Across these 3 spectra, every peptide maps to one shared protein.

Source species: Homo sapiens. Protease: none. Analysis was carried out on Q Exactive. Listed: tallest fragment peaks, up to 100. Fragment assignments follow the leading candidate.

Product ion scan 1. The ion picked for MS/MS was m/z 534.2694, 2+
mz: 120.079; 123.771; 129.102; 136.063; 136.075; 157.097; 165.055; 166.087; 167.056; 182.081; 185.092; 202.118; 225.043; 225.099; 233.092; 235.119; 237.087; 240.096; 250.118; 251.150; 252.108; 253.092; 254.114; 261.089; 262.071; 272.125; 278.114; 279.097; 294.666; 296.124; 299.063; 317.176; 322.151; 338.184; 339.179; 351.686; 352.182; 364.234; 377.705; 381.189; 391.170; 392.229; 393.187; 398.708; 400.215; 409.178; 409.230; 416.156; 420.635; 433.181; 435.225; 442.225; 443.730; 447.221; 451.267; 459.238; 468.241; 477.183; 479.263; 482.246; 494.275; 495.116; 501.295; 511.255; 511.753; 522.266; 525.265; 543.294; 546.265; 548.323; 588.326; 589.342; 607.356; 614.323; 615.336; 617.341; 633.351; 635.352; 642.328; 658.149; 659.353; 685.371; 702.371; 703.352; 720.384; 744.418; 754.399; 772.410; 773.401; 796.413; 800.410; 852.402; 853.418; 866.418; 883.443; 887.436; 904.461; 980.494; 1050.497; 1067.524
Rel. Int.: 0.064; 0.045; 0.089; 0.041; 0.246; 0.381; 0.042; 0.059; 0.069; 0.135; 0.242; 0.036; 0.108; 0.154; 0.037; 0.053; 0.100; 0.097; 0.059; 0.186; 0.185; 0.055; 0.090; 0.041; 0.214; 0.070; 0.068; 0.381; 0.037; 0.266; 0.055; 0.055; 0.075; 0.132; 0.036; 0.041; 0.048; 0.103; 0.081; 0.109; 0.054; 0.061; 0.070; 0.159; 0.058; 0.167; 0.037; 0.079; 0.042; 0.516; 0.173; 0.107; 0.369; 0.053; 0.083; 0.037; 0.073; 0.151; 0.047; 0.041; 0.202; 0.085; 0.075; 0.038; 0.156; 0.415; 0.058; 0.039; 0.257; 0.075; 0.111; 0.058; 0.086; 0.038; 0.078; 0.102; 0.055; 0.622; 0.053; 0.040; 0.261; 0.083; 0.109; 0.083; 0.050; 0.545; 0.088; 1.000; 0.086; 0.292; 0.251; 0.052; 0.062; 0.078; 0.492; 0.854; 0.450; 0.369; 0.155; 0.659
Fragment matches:
y1: 182.08
y2: 296.12
y3: 433.18
y4: 546.27
y5: 659.35
y6: 796.41
y6 2+: 398.71
y7: 883.44
y7 2+: 442.23
y8: 980.49
b2: 185.09
b3: 272.13
b4: 409.18
b5: 522.27
b6: 635.35
b7: 772.41
b8 2+: 443.73
y2-H2O: 278.11
y2-NH3: 279.10
y3-NH3: 416.16
y5-NH3: 642.33
y7-NH3: 866.42
b3-H2O: 254.11
b4-H2O: 391.17
b6-H2O: 617.34
b7-H2O: 754.40
b7-H2O 2+: 377.71
a2: 157.10
a4: 381.19
a5: 494.28
a6: 607.36
a7: 744.42
precursor-H2O 2+: 525.27
precursor: 1067.52
int. SH: 225.10
int. HI: 251.15
int. HN: 252.11
int. PSH: 322.15
int. SHI: 338.18
int. HII: 364.23
int. SHII: 451.27
int. HIIH: 501.30
int. PSHII: 548.32
imm(Y): 136.08
Candidates, best first:
1) SPSHIIHNY (confidence 0.99)

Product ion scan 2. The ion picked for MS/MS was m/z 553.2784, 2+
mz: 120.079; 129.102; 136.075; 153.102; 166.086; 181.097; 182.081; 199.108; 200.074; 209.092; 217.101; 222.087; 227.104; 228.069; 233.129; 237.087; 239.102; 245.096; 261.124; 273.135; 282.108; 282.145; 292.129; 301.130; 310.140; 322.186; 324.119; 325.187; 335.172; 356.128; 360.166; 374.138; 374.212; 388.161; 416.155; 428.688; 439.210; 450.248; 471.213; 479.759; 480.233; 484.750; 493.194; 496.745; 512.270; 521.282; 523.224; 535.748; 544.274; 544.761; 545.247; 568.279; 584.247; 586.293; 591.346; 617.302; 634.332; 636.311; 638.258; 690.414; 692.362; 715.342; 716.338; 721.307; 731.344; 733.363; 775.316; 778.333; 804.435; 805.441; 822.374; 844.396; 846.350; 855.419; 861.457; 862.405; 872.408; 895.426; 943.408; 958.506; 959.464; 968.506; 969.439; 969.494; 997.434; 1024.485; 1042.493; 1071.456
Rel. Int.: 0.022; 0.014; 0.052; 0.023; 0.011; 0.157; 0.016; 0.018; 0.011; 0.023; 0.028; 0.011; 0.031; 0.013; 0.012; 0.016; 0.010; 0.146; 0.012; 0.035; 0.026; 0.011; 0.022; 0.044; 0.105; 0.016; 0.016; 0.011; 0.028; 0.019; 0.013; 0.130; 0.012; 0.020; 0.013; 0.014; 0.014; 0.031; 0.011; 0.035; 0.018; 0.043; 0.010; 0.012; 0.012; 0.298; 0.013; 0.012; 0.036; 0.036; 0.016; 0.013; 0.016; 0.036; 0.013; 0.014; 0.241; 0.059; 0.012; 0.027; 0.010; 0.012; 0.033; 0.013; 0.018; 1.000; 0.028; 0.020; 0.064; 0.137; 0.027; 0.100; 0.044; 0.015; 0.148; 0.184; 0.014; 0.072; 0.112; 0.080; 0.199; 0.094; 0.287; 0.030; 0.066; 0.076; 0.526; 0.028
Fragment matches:
y1: 182.08
y5: 634.33
y6 2+: 374.21
y7: 804.44
y8: 861.46
y9: 958.51
y9 2+: 479.76
b2: 245.10
y5-NH3: 617.30
b2-CH4SO: 181.10
a2: 217.10
precursor-H2O 2+: 544.27
precursor-NH3 2+: 544.76
imm(Y): 136.08
Candidates, best first:
1) M(ox)PGGLPRQAY (confidence 0.98)

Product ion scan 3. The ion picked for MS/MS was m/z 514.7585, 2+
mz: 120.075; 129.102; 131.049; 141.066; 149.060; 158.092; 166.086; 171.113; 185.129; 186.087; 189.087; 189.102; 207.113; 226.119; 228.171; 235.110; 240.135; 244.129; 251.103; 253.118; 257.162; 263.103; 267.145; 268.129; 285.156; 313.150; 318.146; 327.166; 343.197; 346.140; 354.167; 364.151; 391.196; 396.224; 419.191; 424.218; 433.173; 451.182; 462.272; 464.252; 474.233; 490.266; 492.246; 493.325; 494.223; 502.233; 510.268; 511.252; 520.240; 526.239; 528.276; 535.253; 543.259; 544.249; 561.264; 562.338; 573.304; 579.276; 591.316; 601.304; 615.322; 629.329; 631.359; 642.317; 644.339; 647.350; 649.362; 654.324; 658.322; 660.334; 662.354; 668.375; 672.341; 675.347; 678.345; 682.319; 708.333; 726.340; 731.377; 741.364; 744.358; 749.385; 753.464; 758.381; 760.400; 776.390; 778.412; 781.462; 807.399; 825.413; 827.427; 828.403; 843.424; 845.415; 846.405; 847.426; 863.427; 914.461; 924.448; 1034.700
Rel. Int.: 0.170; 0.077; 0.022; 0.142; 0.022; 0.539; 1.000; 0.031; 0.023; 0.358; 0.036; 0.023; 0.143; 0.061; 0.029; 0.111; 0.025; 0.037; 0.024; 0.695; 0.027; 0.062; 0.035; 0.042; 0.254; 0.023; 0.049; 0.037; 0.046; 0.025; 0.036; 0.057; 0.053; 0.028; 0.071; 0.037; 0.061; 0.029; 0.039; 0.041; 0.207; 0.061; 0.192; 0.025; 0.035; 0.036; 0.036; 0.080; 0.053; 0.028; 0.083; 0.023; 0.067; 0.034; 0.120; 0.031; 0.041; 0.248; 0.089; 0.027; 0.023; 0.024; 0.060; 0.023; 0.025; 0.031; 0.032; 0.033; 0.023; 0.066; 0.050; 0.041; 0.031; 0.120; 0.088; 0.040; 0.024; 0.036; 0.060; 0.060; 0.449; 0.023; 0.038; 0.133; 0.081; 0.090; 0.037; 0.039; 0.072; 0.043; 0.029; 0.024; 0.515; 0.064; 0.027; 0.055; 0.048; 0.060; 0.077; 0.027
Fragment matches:
y1: 166.09
y2: 253.12
y3: 354.17
y6: 744.36
y7: 843.42
y8: 914.46
b2: 186.09
b3: 285.16
b5: 528.28
b6: 675.35
b7: 776.39
b8: 863.43
y2-H2O: 235.11
y6-H2O: 726.34
y7-H2O: 825.41
b3-H2O: 267.15
b3-NH3: 268.13
b4-NH3: 396.22
b5-H2O: 510.27
b5-NH3: 511.25
b6-NH3: 658.32
b7-H2O: 758.38
b8-H2O: 845.42
b8-NH3: 846.41
a2: 158.09
a3: 257.16
a6: 647.35
int. AV: 171.11
int. TS: 189.09
int. VK: 228.17
int. KD: 244.13
int. DF: 263.10
int. VKD: 343.20
int. DFT-H2O: 346.14
int. DFT: 364.15
int. KDF: 391.20
int. DFTS: 451.18
int. VKDF: 490.27
int. KDFT: 492.25
Candidates, best first:
1) NAVKDFTSF (confidence 0.99)

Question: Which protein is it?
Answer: Methylcytosine dioxygenase TET2 (TET2, Q6N021).